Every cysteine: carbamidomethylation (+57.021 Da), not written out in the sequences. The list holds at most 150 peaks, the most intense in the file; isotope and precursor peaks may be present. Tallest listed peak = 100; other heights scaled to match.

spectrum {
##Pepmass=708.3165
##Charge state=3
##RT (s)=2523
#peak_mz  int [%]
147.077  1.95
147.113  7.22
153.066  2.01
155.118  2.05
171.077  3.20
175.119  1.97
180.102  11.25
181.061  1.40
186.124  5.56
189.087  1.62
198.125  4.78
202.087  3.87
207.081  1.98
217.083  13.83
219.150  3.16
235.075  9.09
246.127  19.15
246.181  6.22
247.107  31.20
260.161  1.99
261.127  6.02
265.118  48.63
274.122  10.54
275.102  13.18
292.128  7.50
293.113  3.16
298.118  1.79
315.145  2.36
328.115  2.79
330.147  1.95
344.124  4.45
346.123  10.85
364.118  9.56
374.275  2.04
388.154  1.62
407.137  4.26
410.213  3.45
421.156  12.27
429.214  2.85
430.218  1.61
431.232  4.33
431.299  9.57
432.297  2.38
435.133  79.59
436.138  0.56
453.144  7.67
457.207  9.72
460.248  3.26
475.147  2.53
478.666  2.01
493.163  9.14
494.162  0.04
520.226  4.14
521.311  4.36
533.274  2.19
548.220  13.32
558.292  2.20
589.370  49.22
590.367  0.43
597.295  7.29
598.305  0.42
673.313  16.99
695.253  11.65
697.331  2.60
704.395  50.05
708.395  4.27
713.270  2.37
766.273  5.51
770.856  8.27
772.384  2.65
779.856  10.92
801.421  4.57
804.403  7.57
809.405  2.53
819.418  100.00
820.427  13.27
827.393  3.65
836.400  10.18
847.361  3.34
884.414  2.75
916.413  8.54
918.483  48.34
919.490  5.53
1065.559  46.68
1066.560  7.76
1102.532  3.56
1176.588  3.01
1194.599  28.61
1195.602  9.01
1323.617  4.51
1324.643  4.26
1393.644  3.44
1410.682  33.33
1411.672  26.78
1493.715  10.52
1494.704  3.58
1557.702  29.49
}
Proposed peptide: EYCIM[+15.9949]SEEFVDDGTGKVK
Probability correct: 99%
Lower-ranked matches: -
Calculated mass: 2121.9235 Da
Backbone bonds with an ion: 14 of 17
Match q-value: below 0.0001
From protein: Glutamate synthase [NADH] (SMACR_02431, A0A8S8ZNE8)
Organism: Sordaria macrospora
Precursor neutral mass: 2121.928 Da
Fragment ions:
147.11  y1
246.18  y2
374.28  y3
431.30  y4
589.37  y6
704.40  y7
819.42  y8
410.21  y8^2+
918.48  y9
1065.56  y10
533.27  y10^2+
1194.60  y11
1410.68  y13
1557.70  y14
293.11  b2
453.14  b3
713.27  b5
801.42  y8-H2O
1176.59  y11-H2O
1393.64  y13-NH3
697.33  y13-NH3^2+
1493.72  y14-CH4SO
770.86  y14-NH3^2+
827.39  y15-NH3^2+
275.10  b2-H2O
435.13  b3-H2O
548.22  b4-H2O
695.25  b5-H2O
265.12  a2
186.12  int(GK)
189.09  int(SE-CO)
207.08  int(M[+15.9949]S-CO)
217.08  int(SE)
235.08  int(M[+15.9949]S)
246.13  int(CI-CO)
261.13  int(IM[+15.9949])
274.12  int(CI)
328.12  int(SEE-H2O)
346.12  int(SEE)
364.12  int(M[+15.9949]SE)
421.16  int(CIM[+15.9949])
493.16  int(M[+15.9949]SEE)
436.14  b3-H2O M+1
494.16  int(M[+15.9949]SEE) M+1
820.43  y8 M+1
919.49  y9 M+1
1066.56  y10 M+1
1195.60  y11 M+1

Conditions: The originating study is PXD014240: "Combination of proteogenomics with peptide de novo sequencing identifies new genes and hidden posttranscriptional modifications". In terms of species, the sample is from Sordaria macrospora. The sample: strain: R19027 (wild type); genotype: wild type; genome: PRJNA391581; material: mycelium; time: 7 days; medium: BMM liquid medium; method: trypsin digestion, pH 8. The protease here was trypsin.